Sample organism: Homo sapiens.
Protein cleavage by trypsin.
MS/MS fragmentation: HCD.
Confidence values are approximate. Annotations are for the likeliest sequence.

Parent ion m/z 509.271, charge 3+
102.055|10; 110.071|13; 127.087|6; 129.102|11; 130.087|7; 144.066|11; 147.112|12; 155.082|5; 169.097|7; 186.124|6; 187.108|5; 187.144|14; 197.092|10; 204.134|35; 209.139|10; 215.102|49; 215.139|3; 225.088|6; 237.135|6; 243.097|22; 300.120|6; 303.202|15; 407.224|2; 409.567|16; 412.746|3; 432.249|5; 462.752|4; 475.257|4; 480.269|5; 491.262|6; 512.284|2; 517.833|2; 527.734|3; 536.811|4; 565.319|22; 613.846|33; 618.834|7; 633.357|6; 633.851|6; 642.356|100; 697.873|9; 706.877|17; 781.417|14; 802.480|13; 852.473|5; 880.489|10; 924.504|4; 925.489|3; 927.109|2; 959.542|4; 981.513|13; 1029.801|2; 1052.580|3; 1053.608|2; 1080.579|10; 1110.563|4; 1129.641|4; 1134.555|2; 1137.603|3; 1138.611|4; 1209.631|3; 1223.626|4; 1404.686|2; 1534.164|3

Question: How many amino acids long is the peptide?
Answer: Residue count: 15.

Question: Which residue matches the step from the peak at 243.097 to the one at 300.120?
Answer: Measured gap 57.023 versus residue mass 57.021: a match to glycine (G).

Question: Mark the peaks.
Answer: 102.06 Imm-E; 127.09 GP-CO internal; 129.10 y(1)-H2O; 130.09 y(1)-NH3; 147.11 y(1); 155.08 GP internal; 186.12 y(2)-H2O; 187.11 y(2)-NH3; 204.13 y(2); 215.10 a(2); 225.09 b(2)-H2O; 243.10 b(2); 300.12 b(3); 303.20 y(3); 409.57 y(12)^3; 432.25 y(4); 480.27 y(9)^2; 536.81 y(10)^2; 565.32 y(11)^2; 613.85 y(12)^2; 633.36 y(13)-H2O^2; 633.85 y(13)-NH3^2; 642.36 y(13)^2; 697.87 y(14)-H2O^2; 706.88 y(14)^2; 1129.64 y(11)

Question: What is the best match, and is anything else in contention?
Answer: [Acetyl]-AEGPGLNRTGVEVGK, confident, 99%